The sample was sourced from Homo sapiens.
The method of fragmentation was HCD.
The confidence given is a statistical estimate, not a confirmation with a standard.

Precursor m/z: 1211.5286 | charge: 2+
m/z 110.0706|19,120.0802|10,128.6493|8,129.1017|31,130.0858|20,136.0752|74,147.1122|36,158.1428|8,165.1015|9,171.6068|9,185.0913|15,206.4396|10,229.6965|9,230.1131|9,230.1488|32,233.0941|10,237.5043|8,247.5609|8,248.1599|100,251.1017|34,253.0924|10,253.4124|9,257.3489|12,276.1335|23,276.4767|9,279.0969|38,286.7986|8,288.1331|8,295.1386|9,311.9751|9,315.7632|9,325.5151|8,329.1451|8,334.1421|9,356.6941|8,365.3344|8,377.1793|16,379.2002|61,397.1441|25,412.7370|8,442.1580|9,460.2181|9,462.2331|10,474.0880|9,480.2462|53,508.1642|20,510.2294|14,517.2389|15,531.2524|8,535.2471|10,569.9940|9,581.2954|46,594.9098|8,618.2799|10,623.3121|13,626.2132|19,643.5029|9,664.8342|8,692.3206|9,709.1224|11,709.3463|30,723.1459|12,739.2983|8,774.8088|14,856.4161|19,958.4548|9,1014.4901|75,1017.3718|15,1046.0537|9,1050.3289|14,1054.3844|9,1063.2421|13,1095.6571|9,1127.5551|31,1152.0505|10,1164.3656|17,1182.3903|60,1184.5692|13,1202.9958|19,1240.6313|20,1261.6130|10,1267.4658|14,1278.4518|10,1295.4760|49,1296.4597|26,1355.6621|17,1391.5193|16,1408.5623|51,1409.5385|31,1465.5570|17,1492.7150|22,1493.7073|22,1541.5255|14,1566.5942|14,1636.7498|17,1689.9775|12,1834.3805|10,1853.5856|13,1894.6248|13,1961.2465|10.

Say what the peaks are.
147.11,y1 +K
248.16,y2 +T
379.20,y3 +M
480.25,y4 +T
581.30,y5 +T
709.35,y6 +Q
856.42,y7 +F
1014.49,y9 +GT
279.10,b2 +YD
442.16,b3 +Y
1182.39,b10
1295.48,b11 +L
1408.56,b12 +I
129.10,y1-H2O
130.09,y1-NH3
230.15,y2-H2O
462.23,y4-H2O
692.32,y6-NH3
1050.33,b9-NH3
1278.45,b11-NH3
1391.52,b12-NH3
774.81,b14-H2O(2+)
251.10,a2
1203.00,precursor-NH3(2+)
230.11,int. QT
233.09,int. TM
253.09,int. HD
276.13,int. FQ
334.14,int. TTM
377.18,int. TFQ
397.14,int. DGSH
508.16,int. DYDN
110.07,imm. H
120.08,imm. F
136.08,imm. Y

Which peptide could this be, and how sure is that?
YDYDNDGSHDLIGTFQTTMTK
Chance of being right: 99%